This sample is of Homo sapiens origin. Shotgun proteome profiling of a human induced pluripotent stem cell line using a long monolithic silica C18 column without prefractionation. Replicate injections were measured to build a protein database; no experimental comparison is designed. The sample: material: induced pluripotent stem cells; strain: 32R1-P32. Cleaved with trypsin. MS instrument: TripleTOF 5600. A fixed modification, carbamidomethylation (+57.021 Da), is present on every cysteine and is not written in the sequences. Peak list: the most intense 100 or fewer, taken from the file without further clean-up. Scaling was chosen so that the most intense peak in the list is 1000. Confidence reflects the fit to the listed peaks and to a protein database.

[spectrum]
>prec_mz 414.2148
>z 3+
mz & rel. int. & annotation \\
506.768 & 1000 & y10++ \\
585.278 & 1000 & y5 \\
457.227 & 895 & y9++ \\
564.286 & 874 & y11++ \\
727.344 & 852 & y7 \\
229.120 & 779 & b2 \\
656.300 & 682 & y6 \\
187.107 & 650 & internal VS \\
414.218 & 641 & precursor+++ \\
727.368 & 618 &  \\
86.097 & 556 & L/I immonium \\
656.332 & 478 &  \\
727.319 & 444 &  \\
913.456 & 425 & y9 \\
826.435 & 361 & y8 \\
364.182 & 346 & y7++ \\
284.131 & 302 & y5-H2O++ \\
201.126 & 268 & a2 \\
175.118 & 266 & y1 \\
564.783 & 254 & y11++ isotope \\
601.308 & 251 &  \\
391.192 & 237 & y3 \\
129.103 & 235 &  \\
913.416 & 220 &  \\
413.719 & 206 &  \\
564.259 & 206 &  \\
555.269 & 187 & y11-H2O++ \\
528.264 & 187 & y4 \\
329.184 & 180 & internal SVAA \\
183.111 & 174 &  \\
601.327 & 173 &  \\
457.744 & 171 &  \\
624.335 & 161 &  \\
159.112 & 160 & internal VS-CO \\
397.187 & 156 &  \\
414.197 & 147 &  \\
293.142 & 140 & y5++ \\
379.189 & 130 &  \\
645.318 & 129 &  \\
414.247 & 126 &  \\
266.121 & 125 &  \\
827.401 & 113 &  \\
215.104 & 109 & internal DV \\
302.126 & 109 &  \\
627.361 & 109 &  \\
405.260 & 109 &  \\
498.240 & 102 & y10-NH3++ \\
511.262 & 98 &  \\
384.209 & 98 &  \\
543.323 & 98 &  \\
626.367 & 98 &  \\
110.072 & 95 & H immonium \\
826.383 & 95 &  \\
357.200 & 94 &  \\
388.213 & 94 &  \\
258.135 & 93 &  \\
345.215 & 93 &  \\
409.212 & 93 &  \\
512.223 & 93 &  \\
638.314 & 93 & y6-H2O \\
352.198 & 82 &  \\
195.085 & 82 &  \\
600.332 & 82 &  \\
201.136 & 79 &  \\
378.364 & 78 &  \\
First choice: IDVSVAAGHTDR
Certainty: 0.99
Formula: C51H85N17O19
Explained intensity: 66%
Bond coverage: 10 of 11
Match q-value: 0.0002
Protein match: GRIP1-associated protein 1 (GRIPAP1, Q4V328)
Location: 759-770
Measured neutral mass: 1239.623 Da
Order not fixed by the main ion series: T10-D11